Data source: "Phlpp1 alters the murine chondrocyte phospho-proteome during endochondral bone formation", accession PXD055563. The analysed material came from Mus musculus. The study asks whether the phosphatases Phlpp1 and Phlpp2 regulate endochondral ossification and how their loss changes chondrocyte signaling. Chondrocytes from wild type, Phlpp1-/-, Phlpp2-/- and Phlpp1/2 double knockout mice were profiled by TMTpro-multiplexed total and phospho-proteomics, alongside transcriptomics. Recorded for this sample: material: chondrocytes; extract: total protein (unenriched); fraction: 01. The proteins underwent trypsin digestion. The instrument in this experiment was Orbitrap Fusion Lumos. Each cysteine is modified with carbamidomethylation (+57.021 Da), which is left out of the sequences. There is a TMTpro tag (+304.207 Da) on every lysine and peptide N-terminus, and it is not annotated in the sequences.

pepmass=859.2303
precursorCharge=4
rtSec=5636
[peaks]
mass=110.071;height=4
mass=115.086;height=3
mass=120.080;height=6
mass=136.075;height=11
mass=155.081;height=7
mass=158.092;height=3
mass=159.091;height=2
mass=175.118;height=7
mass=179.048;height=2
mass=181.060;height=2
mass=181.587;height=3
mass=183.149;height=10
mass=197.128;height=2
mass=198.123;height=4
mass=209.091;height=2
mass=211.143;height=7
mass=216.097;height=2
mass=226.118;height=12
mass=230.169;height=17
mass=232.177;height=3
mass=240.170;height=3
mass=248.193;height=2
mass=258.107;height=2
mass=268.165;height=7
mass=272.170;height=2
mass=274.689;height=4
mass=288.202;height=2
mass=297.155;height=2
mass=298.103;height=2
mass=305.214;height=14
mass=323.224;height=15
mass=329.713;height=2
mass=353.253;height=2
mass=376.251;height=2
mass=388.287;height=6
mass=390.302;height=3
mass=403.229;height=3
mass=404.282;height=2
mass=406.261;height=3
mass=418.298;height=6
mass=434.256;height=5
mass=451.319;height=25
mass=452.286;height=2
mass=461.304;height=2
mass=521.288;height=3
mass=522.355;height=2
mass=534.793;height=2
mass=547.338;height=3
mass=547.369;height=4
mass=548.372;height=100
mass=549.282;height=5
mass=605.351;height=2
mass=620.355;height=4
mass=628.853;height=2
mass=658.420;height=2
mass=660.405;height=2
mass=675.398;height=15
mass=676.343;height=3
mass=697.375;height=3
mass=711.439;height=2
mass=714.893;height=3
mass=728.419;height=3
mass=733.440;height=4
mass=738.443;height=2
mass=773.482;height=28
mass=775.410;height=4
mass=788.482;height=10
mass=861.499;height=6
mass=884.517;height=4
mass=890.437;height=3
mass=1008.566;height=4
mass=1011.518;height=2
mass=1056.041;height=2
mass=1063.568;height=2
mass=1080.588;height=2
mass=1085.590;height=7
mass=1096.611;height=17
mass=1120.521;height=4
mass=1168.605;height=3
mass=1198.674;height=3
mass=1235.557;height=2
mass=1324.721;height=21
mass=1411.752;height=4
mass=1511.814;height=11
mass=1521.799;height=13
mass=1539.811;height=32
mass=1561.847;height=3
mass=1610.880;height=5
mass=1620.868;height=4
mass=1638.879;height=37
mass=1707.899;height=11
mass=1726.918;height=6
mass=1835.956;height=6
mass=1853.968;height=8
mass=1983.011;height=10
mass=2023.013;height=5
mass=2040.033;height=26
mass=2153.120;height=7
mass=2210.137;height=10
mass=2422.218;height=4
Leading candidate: EDKDLDSQVSQEGLGPLLQPQPK - 99%
Modifications: only the fixed ones
Formula: C132[13C]21H252N32[15N]6O49
Calculated mass: 3432.8922 Da
Precursor mass error: -0.0 ppm
Matched intensity: 67%
Cleavages seen: 16 of 22
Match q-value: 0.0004
From protein: HCLS1-associated protein X-1 (Hax1, O35387)
Protein positions: 184-206
Species: Mus musculus
Fragment ions:
548.372: y2
1638.879: b9
1539.811: b8
773.482: y4
2040.033: b13
451.319: y1
1324.721: b6
1096.611: b4
305.214: tag ion
1521.799: b8-H2O
226.118: QP internal
1511.814: a8
1707.899: b10-H2O
1983.011: b12
183.149: PL-CO internal
2210.137: b15
1853.968: b11
2153.120: b14
268.165: LGP internal
155.081: GP internal
211.143: PL internal
1835.956: b11-H2O
434.256: b1
1610.880: a9
2023.013: b13-NH3
549.282: b2
884.517: y5-NH3
1620.868: b9-H2O
1411.752: b7
198.123: QP-CO internal
274.689: y2²⁺
521.288: a2
406.261: a1
697.375: b7-H2O²⁺
605.351: b5²⁺
216.097: SQ internal
1011.518: b13-H2O²⁺
258.107: QE internal
452.286: PLLQ internal
658.420: y3-H2O